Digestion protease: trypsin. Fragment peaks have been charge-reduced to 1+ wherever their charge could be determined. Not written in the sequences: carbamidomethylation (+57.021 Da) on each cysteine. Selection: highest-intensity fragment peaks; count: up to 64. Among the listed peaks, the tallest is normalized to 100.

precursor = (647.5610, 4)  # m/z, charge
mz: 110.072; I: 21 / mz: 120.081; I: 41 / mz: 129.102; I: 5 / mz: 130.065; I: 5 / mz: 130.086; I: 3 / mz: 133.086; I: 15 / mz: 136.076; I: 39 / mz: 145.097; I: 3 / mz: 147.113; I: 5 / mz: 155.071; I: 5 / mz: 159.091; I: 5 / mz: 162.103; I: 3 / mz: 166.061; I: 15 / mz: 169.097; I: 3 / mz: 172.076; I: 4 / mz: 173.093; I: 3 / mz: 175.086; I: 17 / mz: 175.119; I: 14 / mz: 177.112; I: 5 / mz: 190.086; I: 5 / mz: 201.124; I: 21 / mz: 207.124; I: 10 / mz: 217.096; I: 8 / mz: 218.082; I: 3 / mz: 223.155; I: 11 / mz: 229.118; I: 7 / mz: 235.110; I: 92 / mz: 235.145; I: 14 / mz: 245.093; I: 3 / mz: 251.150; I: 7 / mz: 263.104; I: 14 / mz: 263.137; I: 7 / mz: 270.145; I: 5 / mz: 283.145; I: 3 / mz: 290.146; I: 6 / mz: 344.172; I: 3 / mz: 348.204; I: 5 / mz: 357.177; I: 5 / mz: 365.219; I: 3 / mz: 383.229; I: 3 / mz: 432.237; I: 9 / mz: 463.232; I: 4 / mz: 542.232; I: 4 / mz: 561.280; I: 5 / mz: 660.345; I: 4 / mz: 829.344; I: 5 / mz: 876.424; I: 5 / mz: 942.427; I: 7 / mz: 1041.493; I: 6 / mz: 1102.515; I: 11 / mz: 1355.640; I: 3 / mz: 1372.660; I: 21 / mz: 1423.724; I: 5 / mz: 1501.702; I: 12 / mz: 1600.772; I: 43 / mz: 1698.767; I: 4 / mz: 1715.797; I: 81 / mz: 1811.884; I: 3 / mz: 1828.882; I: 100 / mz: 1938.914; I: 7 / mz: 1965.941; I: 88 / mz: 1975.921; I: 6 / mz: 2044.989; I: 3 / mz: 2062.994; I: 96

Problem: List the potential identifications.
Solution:
1. DFYVPHIDVENRPESEVEAWR - 99%

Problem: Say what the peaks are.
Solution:
mz,ion
175.119,y(1)
432.237,y(3)
561.280,y(4)
660.345,y(5)
876.424,y(7)
1102.515,y(9)
1372.660,y(11)
1501.702,y(12)
1600.772,y(13)
1715.797,y(14)
1828.882,y(15)
1965.941,y(16)
2062.994,y(17)
263.104,b(2)
344.172,y(2)-NH3
1355.640,y(11)-NH3
1698.767,y(14)-NH3
2044.989,y(17)-H2O
245.093,b(2)-H2O
235.110,a(2)
201.124,int(ID-CO)
223.155,int(HI-CO)
229.118,int(ID)
235.145,int(YV-CO)
251.150,int(HI)
263.137,int(YV)
348.204,int(PHI)
463.232,int(PHID)
110.072,imm. H
120.081,imm. F
136.076,imm. Y
159.091,imm. W